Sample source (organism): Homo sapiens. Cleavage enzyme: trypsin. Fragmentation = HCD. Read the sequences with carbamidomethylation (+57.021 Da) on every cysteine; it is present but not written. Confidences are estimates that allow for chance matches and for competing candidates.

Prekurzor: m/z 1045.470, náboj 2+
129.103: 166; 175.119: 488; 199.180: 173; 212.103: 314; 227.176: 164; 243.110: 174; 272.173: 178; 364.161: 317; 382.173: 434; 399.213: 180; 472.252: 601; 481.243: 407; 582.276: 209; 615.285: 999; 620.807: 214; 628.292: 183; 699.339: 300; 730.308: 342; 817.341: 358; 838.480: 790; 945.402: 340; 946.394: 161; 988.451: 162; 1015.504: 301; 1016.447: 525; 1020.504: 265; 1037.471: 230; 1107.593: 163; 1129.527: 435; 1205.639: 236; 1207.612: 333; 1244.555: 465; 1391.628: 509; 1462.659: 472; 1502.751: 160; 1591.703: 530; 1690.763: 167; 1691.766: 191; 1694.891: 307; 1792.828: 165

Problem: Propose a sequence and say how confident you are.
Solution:
1. NPSTVEAFDLAQSN[Deamidated]SEHSR: 99%

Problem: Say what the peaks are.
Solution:
615.285  y5
1591.703  y14
1016.447  y9
1391.628  y12
175.119  y1
1462.659  y13
1244.555  y11
1129.527  y10
382.173  b4-H2O
481.243  b5-H2O
817.341  y7
730.308  y6
945.402  y8
212.103  b2
699.339  b7
1691.766  b16
628.292  b6
399.213  y3
1690.763  y15
988.451  y18++